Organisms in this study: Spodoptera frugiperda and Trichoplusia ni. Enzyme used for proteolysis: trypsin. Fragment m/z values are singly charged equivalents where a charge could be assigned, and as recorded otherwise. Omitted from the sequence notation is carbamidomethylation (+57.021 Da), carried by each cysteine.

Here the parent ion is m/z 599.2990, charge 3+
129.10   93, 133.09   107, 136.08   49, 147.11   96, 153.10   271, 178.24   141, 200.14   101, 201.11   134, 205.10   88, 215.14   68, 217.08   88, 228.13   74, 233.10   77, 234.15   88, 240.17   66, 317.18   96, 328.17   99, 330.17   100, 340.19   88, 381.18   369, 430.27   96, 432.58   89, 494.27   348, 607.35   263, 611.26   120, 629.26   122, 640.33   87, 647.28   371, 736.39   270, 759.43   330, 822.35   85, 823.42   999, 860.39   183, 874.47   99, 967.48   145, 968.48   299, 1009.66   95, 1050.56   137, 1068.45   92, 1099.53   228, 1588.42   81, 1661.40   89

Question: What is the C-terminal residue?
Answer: That is lysine (K).

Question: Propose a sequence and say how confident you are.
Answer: MTLADDVNLSELIM[Oxidation]SK
Match probability: 0.99

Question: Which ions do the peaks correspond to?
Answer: 823.42 y7; 647.28 b6; 381.18 y3; 494.27 y4; 759.43 y7-CH4SO; 736.39 y6; 607.35 y5; 860.39 b8; 1050.56 y9; 629.26 b6-H2O; 200.14 internal NL-CO; 330.17 internal LSE; 328.17 b3-H2O; 147.11 y1; 430.27 y4-CH4SO; 317.18 y3-CH4SO; 129.10 y1-H2O; 205.10 a2; 234.15 y2; 233.10 b2; 228.13 internal NL; 215.14 internal TL

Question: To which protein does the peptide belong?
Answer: 26S proteasome regulatory subunit 4 (LOC118275905, A0A2H1W1T9, Spodoptera frugiperda), residues 371 to 386; it is shared, with other genes numbering 1.

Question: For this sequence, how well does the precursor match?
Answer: Calculated m/z: 599.2987; error: +0.5 ppm.